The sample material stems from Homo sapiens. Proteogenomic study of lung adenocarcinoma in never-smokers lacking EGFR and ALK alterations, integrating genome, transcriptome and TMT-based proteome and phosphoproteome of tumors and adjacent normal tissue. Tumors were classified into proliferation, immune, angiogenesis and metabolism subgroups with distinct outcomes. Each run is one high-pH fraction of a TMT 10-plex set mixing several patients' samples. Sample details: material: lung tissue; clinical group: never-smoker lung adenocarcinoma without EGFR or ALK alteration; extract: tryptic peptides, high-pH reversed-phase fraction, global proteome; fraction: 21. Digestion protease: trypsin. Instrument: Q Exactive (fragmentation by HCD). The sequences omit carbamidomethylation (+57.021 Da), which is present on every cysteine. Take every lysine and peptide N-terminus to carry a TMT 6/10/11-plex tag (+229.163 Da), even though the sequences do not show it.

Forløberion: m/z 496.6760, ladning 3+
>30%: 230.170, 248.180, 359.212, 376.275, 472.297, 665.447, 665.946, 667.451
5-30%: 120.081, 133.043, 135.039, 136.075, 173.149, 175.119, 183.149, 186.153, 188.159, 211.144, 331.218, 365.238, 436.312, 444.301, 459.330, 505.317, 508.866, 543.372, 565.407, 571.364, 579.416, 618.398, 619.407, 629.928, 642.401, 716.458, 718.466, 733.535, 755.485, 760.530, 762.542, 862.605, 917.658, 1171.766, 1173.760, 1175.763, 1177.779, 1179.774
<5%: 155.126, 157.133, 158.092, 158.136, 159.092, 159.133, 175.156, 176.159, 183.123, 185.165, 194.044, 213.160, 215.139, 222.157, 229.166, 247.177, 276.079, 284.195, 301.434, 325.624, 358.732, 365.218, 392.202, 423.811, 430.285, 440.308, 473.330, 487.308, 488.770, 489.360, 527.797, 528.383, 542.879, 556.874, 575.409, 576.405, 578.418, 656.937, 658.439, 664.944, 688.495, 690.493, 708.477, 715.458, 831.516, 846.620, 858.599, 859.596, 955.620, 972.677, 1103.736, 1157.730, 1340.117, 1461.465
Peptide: ELVAIKK, 60%; alternatively EIVAIKK, 15%; alternatively EIVALKK, 15%; alternatively ELVALKK, 15%
Fragment ions (first sequence): 230.170 is tag ion, 284.195 is internal-LVA, 331.218 is a1, 359.212 is b1, 376.275 is y1, 423.811 is y3^2, 444.301 is a2, 459.330 is y4^2, 472.297 is b2, 508.866 is y5^2, 543.372 is a3, 556.874 is b6^2, 565.407 is y6^2, 571.364 is b3, 642.401 is b4, 733.535 is y2, 755.485 is b5, 846.620 is y3, 917.658 is y4